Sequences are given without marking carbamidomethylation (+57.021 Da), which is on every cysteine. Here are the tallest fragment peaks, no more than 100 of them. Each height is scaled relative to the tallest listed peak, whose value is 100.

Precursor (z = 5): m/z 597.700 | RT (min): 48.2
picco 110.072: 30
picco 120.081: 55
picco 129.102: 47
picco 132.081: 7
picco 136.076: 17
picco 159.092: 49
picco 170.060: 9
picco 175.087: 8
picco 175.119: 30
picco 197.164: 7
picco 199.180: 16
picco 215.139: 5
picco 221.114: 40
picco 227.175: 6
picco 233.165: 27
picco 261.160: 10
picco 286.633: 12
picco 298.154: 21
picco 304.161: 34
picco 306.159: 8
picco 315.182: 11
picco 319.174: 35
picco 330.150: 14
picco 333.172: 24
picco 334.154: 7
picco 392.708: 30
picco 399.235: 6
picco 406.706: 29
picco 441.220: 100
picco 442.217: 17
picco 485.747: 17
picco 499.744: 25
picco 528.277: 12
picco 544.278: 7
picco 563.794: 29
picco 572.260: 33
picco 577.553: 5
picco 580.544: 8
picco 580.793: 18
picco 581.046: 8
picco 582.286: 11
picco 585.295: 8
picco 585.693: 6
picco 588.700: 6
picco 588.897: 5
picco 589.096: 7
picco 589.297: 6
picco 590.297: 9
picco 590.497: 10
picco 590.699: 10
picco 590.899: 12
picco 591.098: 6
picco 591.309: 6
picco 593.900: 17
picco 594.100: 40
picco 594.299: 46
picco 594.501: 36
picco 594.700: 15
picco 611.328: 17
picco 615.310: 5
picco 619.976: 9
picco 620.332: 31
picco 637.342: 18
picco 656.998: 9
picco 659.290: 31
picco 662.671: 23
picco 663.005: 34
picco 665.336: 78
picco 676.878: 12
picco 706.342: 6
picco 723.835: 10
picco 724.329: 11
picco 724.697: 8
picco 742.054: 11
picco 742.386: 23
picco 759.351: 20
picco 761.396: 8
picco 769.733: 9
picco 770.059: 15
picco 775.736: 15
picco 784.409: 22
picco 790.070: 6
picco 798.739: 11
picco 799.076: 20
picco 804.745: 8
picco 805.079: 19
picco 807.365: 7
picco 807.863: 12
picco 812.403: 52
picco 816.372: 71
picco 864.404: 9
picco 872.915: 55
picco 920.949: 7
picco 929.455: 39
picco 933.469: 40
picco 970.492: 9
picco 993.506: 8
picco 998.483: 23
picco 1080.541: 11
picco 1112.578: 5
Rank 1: LEREHFWKIINAFRYYGTSMHER selected as M+1, probability 90%
Modifications: none
Molecular formula: C137H199N39O35S
Calculated mass: 2982.4712 Da
Organism: Homo sapiens
Order not fixed by the main ion series: L1-R3, F13-G17
Peak assignments: 110.072 = immonium H, 120.081 = immonium F, 136.076 = immonium Y, 159.092 = immonium W, 175.119 = y1, 199.180 = internal-II-CO, 215.139 = a2, 221.114 = y3++, 227.175 = internal-II, 286.633 = y4++, 304.161 = y2, 306.159 = internal-FW-CO, 315.182 = internal-WK, 330.150 = y5++, 333.172 = b5++, 334.154 = internal-FW, 399.235 = b3, 406.706 = b6++, 441.220 = y3, 499.744 = b7++, 528.277 = b4, 563.794 = b8++, 572.260 = y4, 593.900 = p-H2O^5, 594.100 = p-NH3^5, 594.299 = p-NH3^5 M+1, 594.501 = p-NH3^5 M+2, 594.700 = p-NH3^5 M+3, 611.328 = b9-H2O++, 619.976 = y15+++, 620.332 = b9++, 637.342 = a5, 659.290 = y5, 662.671 = y16+++, 663.005 = y16+++ M+1, 665.336 = b5, 676.878 = b10++, 723.835 = y11++, 724.697 = y17+++, 742.054 = b17+++, 742.386 = b17+++ M+1, 759.351 = y12++, 775.736 = b18+++, 784.409 = a6, 804.745 = b19+++, 805.079 = b19+++ M+1, 807.365 = y13-H2O++, 807.863 = y13-NH3++, 812.403 = b6, 816.372 = y13++, 864.404 = y14-NH3++, 872.915 = y14++, 920.949 = y15-NH3++, 929.455 = y15++, 970.492 = a7, 993.506 = y16++, 998.483 = b7, 1112.578 = b17++

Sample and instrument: The sample comes from Homo sapiens. Enzyme: trypsin. MS2 fragmentation method: HCD.